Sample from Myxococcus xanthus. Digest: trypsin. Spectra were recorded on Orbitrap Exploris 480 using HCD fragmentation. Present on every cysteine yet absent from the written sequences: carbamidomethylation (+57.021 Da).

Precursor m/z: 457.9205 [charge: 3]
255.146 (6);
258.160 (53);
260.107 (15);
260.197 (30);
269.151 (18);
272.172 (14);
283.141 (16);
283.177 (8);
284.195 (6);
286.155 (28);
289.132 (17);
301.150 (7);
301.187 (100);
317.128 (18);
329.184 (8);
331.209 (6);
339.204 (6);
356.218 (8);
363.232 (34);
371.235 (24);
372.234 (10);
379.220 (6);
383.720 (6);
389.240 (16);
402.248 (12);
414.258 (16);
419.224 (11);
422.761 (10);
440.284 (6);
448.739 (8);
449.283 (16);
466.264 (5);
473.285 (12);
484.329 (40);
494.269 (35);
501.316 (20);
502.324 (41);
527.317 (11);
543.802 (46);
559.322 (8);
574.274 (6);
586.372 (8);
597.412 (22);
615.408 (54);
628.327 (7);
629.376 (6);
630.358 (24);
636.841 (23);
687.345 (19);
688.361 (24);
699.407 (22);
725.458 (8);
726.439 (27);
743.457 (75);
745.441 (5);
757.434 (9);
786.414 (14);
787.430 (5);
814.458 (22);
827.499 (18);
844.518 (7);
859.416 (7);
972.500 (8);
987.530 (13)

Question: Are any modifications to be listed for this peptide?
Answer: No.

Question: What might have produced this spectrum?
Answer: VWVCKGEVLPGK [99%]

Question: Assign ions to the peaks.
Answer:
301.187: y(3)+
258.160: a(2)+
543.802: y(10)++
494.269: y(9)++
286.155: b(2)+
636.841: y(11)++
699.407: y(7)+
827.499: y(8)+
414.258: y(8)++
987.530: y(9)+
283.177: y(3)-H2O+
628.327: y(11)-NH3++
859.416: b(7)+
Apparently also in the isolation window: ATQIIELK (2+, m/z 458.28): y(2)+ 260.197, b(3)+ 301.150, y(3)+ 389.240, y(4)+ 502.324, b(5)+ 527.317, y(5)+ 615.408, y(7)+ 844.518